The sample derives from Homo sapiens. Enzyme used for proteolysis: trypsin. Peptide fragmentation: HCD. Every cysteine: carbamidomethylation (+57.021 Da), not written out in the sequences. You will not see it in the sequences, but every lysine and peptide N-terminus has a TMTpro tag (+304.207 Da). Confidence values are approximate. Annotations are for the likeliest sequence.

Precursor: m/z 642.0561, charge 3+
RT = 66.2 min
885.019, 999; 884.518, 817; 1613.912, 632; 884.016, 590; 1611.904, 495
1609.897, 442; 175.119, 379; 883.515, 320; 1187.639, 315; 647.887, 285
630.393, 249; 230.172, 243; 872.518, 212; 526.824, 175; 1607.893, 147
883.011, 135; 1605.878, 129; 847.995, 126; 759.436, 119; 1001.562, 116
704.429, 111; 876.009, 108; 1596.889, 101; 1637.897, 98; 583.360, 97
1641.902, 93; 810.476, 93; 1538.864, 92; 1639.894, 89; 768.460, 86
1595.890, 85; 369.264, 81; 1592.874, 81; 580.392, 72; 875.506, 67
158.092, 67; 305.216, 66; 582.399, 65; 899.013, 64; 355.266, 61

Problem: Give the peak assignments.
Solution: 175.12 (y1) | 630.39 (y5) | 759.44 (y6) | 872.52 (y7) | 1001.56 (y8) | 1187.64 (y9) | 369.26 (b1^2) | 526.82 (b3^2) | 583.36 (b4^2) | 647.89 (b5^2) | 704.43 (b6^2) | 768.46 (b7^2) | 158.09 (y1-17) | 810.48 (b8-17^2) | 305.22 (cleaved tag)

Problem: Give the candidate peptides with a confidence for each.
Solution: KWEIELQTLR, secure, 99%